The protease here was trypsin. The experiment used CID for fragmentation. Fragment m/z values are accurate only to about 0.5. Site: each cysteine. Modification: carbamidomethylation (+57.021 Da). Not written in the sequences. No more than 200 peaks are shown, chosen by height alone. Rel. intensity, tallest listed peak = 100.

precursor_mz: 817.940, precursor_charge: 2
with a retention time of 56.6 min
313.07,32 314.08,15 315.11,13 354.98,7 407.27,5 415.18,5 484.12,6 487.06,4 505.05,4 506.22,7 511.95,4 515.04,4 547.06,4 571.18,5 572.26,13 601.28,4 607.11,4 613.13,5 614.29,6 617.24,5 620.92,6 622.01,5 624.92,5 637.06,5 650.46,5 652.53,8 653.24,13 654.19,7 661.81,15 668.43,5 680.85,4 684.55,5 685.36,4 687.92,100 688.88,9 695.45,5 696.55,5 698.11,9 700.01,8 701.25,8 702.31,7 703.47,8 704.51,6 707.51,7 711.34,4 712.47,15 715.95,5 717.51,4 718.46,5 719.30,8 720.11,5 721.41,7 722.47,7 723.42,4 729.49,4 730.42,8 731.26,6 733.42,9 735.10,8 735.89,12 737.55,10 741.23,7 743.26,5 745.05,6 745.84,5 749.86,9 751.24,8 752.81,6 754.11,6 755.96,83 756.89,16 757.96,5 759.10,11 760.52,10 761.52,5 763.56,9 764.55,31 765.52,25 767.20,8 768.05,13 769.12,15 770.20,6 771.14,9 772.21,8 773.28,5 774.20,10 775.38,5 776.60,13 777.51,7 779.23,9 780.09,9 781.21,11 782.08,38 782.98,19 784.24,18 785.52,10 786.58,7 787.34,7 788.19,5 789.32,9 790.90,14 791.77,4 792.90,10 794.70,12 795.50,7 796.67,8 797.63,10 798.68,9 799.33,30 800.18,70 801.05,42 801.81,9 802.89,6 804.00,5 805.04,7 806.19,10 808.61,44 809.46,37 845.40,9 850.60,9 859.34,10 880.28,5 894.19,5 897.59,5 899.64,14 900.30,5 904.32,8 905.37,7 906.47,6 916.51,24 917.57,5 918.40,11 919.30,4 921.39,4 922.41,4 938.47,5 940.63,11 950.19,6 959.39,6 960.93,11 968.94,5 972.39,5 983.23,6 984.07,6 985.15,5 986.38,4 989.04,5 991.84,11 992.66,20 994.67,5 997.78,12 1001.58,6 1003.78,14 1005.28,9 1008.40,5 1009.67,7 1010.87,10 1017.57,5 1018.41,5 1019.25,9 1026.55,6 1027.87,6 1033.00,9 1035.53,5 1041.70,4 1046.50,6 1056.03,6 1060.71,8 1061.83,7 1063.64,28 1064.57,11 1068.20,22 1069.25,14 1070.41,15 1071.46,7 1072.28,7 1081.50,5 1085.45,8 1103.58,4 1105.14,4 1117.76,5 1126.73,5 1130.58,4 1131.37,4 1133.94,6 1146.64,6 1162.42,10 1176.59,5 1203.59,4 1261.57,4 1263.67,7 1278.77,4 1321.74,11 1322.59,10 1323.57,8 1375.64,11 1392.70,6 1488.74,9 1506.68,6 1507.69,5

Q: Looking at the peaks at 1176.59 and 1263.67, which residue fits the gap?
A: For a gap of 87.08, the match is serine (S), with residue mass 87.03.

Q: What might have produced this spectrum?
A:
- KNESIFGELQTQLK, probability 0.99

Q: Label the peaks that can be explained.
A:
572.26,b5
617.24,y5
712.47,y6-H2O
719.30,b6
730.42,y6
808.61,parent-H2O 2+
859.34,y7
916.51,y8
917.57,y8 iso1
1001.58,b9-NH3
1063.64,y9
1064.57,y9 iso1
1146.64,b10
1176.59,y10
1263.67,y11
1375.64,b12
1392.70,y12
1488.74,b13
1506.68,y13
1507.69,y13 iso1